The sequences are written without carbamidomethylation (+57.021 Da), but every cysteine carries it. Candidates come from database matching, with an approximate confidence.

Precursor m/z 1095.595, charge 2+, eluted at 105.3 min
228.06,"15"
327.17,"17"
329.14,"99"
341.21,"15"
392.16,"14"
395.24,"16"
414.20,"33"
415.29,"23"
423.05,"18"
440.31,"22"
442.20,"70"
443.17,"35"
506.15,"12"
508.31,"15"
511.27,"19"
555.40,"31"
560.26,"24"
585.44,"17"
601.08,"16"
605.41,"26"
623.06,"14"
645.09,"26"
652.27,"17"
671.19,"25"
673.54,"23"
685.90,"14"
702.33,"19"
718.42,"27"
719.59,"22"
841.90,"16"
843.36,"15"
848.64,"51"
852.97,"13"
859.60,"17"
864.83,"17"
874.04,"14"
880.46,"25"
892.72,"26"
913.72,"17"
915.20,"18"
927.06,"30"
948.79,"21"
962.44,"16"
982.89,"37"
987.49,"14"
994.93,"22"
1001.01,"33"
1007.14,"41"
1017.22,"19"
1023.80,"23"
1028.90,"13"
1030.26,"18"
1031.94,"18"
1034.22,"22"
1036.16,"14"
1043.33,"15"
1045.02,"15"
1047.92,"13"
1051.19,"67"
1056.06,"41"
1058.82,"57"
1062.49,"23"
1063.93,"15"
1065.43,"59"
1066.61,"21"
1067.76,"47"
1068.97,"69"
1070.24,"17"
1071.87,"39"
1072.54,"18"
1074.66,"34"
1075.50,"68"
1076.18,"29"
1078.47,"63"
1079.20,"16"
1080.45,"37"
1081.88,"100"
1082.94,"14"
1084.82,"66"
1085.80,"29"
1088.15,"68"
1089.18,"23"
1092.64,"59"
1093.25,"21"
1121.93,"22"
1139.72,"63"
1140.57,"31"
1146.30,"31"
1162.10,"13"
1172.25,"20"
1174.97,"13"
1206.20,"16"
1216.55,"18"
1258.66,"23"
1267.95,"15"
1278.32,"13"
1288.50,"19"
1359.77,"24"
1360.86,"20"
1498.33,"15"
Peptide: DVNLIYLGYPDLNQALLQK
Match probability: 0.90
Other candidates: none
Modified residues: none | Molecular formula: C101H160N24O30 | Calculated monoisotopic mass: 2189.1732 Da | Share of listed intensity explained: 14% | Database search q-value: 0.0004 | Measured neutral mass: 2189.175 Da
Labelled peaks: b3 = 329.14, a4 = 414.20, b4 = 442.20, b5 = 555.40, b6 = 718.42, y10 = 1139.72, y10 isotope = 1140.57, y12 = 1359.77, y12 isotope = 1360.86

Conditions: Sample from Methylorubrum extorquens PA1. Experimental condition: strain: PA1; material: bacterial cells; setting: in planta (Arabidopsis thaliana phyllosphere). Enzymatic digestion was performed using trypsin. Acquired on Orbitrap Fusion with HCD. Expect fragment mass errors of up to 0.5 m/z.